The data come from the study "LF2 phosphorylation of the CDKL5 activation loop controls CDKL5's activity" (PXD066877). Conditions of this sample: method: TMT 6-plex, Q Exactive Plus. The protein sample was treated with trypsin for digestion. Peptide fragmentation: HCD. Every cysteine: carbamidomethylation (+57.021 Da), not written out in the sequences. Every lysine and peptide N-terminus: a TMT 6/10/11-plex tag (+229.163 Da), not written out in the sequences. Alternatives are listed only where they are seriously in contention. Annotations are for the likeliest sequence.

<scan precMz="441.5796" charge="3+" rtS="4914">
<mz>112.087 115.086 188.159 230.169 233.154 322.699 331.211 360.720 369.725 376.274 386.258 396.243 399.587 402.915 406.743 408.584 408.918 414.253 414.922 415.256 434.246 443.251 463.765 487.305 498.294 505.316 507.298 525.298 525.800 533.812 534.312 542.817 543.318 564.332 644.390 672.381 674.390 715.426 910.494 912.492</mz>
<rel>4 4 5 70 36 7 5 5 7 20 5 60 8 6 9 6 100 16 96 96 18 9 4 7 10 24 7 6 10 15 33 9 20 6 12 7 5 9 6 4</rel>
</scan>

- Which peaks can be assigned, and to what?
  [(376.274, "y1+"), (505.316, "y2+"), (331.211, "y3++"), (415.256, "y5++"), (487.305, "y2-H2O+"), (644.390, "y3-NH3+"), (322.699, "y3-NH3++"), (715.426, "y4-NH3+"), (406.743, "y5-NH3++"), (396.243, "b2-H3PO4+"), (564.332, "b4-H3PO4+"), (360.720, "b5-H3PO4++"), (408.918, "p-H3PO4+++"), (112.087, "imm. R-NH3"), (230.169, "whole tag")]

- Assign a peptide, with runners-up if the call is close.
  PS(ph)PAREK
Confidence: 99%

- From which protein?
  Uncharacterized protein (CHLRE_02g145850v5, A8J0X0), residues 2 to 8.

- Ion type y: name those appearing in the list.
  y1, y2, y3 and y5.